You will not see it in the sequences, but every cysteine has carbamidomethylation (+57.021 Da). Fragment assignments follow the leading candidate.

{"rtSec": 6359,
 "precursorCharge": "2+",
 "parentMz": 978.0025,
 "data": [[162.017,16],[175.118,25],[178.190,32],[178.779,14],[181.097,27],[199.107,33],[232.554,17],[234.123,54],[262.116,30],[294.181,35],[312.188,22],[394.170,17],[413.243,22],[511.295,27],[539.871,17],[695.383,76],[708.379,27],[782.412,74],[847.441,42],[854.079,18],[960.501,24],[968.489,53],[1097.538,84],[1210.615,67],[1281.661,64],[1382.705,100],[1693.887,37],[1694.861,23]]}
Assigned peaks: y(4) at 511.295; y(6) at 695.383; y(7) at 782.412; y(8) at 968.489; y(9) at 1097.538; y(10) at 1210.615; y(11) at 1281.661; y(12) at 1382.705; y(15) at 1693.887; y(15)++ at 847.441; b(2) at 262.116; a(2) at 234.123; internal PT-H2O at 181.097; internal PT at 199.107; internal PTI-H2O at 294.181; internal PTI at 312.188
Candidate: NFPTITALEWSPSHNLK
Confidence: high
Modifications: none | Monoisotopic mass: 1953.9949 Da | Precursor mass error: -2.3 ppm | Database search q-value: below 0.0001 | Protein's organism: Homo sapiens | Residues the ladder does not order: N1-F2, P3-I5, P12-S13, H14-K17

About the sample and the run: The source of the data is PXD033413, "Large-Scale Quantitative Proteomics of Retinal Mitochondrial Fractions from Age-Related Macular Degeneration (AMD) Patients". Source species: Homo sapiens. Sample conditions: material: retinal pigment epithelium, organelle-enriched fraction; clinical group: no AMD (Minnesota Grading System stage 1). Digestion enzyme: trypsin. The peptides were measured on Orbitrap Fusion Lumos.